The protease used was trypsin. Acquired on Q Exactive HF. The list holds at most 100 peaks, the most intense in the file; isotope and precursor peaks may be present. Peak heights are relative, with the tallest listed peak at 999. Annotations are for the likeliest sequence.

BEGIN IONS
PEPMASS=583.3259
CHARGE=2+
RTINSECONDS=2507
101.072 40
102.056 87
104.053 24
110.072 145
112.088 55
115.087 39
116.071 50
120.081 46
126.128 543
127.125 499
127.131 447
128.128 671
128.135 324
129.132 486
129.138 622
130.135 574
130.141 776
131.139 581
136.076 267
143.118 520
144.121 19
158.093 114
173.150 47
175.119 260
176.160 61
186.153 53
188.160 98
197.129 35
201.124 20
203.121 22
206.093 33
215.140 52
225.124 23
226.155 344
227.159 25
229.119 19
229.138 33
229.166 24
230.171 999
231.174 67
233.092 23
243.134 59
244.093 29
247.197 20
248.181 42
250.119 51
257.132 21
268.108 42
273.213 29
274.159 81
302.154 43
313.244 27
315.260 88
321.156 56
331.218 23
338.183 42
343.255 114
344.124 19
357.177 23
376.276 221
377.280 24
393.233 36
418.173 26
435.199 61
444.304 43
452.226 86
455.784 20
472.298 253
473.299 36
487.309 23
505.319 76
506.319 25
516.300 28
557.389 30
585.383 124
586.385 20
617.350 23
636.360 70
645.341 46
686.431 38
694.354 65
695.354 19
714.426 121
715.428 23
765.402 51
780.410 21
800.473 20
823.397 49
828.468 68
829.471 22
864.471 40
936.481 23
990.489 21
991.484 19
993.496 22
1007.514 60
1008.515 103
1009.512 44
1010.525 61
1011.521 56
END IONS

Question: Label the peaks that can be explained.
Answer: y(1) +R = 175.119 | y(2) +Y = 338.183 | y(3) +N = 452.226 | y(5) +LE = 694.354 | y(6) +E = 823.397 | b(1) +[+229.1629]-I = 343.255 | b(2) +E = 472.298 | b(3) +L = 585.383 | b(4) +E = 714.426 | b(5) +N = 828.468 | y(1)-17 = 158.093 | y(2)-17 = 321.156 | y(3)-17 = 435.199 | a(1) = 315.260 | a(2) = 444.304 | a(3) = 557.389 | a(4) = 686.431 | a(5) = 800.473 | internal-LEN = 357.177 | imm. E = 102.056 | imm. R-17 = 112.088 | imm. Y = 136.076 | cleaved tag = 230.171 | reporter = 126.128 | reporter = 127.125 | reporter = 127.131 | reporter = 128.128 | reporter = 128.135 | reporter = 129.132 | reporter = 129.138 | reporter = 130.135 | reporter = 130.141 | reporter = 131.139 | cleaved tag iso1 = 231.174 | b(2) iso1 = 473.299 | b(3) iso1 = 586.385 | y(5) iso1 = 695.354 | b(4) iso1 = 715.428 | b(5) iso1 = 829.471

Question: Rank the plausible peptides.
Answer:
* [+229.1629]-IELENYR [99%]